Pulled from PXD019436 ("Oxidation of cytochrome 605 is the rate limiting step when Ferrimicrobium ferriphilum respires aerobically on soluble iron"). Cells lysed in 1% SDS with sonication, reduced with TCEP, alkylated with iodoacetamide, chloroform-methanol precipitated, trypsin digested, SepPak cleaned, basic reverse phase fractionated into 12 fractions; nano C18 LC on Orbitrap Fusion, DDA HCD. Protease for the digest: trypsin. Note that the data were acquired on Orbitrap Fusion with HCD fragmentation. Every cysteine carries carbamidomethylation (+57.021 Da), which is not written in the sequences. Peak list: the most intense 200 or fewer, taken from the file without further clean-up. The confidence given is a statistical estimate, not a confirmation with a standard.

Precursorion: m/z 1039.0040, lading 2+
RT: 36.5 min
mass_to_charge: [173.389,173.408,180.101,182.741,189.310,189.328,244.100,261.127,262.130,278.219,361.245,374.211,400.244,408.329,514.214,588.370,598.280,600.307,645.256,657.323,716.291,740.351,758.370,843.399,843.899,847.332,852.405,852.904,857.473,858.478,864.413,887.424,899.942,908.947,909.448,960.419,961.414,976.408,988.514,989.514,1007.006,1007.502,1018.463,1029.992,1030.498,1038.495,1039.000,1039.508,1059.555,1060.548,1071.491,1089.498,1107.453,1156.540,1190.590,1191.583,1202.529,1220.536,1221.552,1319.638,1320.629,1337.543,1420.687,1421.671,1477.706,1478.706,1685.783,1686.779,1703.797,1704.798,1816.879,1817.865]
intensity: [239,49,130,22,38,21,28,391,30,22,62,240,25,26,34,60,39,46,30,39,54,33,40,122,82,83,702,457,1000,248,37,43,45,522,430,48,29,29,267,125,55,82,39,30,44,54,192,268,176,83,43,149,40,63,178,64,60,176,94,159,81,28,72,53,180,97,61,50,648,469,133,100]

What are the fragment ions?
261.127 (b2); 262.130 (b2 M+1); 361.245 (y3); 374.211 (b3); 514.214 (PEGTE internal); 588.370 (y5); 598.280 (PGDNIT internal); 600.307 (b5); 645.256 (PEGTEM internal); 657.323 (b6); 758.370 (b7); 843.399 (y16-H2O++); 843.899 (y16-H2O++ M+1); 852.405 (y16++); 852.904 (y16++ M+1); 857.473 (y8); 858.478 (y8 M+1); 887.424 (b8); 899.942 (y17-H2O++); 908.947 (y17++); 909.448 (y17++ M+1); 988.514 (y9); 989.514 (y9 M+1); 1007.006 (parent-CH4SO++); 1007.502 (parent-CH4SO++ M+1); 1018.463 (b9); 1029.992 (parent-H2O++); 1030.498 (parent-NH3++); 1039.000 (parent++); 1039.508 (parent++ M+1); 1059.555 (y10); 1071.491 (b10-H2O); 1089.498 (b10); 1156.540 (b11-CH4SO); 1190.590 (y11); 1191.583 (y11 M+1); 1202.529 (b11-H2O); 1220.536 (b11); 1319.638 (y12); 1420.687 (y13); 1477.706 (y14); 1478.706 (y14 M+1); 1685.783 (y16-H2O); 1686.779 (y16-H2O M+1); 1703.797 (y16); 1704.798 (y16 M+1); 1816.879 (y17)

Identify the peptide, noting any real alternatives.
IM[Oxidation]LPEGTEMAMPGDNITIK [near certain, 99%]

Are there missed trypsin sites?
Missed cleavages: none.

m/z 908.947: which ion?
The ion y17++ accounts for m/z 908.947: the last 17 residues (LPEGTEMAMPGDNITIK), charge 2+.

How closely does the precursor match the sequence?
The calculated m/z comes out at 1039.0043, for an error of -0.3 ppm.

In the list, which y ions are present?
y3, y5, y8, y9, y10, y11, y12, y13, y14, y16 and y17.